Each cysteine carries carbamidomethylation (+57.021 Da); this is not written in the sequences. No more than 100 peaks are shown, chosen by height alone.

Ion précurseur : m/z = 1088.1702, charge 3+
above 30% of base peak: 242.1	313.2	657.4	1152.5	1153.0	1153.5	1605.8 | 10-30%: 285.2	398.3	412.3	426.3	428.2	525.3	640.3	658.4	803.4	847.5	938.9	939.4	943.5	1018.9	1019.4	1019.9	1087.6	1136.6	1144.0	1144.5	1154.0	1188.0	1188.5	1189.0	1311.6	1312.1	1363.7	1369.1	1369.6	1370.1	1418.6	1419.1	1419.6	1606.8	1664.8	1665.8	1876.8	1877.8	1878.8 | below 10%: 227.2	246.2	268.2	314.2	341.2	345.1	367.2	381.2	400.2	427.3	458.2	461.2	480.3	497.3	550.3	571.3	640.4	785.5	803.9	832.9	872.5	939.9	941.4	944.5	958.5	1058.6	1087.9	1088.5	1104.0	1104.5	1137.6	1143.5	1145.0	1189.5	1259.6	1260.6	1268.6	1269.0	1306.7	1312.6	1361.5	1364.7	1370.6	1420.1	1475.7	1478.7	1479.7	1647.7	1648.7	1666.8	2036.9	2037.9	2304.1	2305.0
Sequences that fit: no peptide assigned
Precursor neutral mass: 3261.489 Da

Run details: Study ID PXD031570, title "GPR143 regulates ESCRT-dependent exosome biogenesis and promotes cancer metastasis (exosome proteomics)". Sample species: Homo sapiens. Recorded for this sample: strain: MCF7; material: exosomes. These spectra were measured on Q Exactive. Fragments were measured at unit resolution, so match them within 0.5 m/z.